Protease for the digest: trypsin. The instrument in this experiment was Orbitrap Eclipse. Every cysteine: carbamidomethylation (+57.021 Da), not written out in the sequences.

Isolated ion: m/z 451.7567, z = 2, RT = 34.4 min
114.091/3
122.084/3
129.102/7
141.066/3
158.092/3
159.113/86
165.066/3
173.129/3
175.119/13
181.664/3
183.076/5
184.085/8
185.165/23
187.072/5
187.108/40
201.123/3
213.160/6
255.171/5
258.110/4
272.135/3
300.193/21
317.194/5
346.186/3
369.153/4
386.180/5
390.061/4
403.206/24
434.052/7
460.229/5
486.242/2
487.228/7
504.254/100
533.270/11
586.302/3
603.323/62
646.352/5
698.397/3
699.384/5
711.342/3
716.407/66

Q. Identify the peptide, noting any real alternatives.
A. SVLVTGGNR
Assignment confidence: 99%
Not ruled out: none in contention

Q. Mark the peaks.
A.
m/z 504.254: y5
m/z 159.113: a2
m/z 716.407: y7
m/z 603.323: y6
m/z 187.108: b2
m/z 403.206: y4
m/z 185.165: int(VL-CO)
m/z 300.193: b3
m/z 175.119: y1
m/z 487.228: y5-NH3
m/z 213.160: int(VL)
m/z 386.180: y4-NH3
m/z 699.384: y7-NH3
m/z 698.397: y7-H2O
m/z 346.186: y3
m/z 272.135: y2-NH3
m/z 158.092: y1-NH3
m/z 586.302: y6-NH3
m/z 173.129: int(VT-CO)
m/z 201.123: int(VT)
m/z 486.242: y5-H2O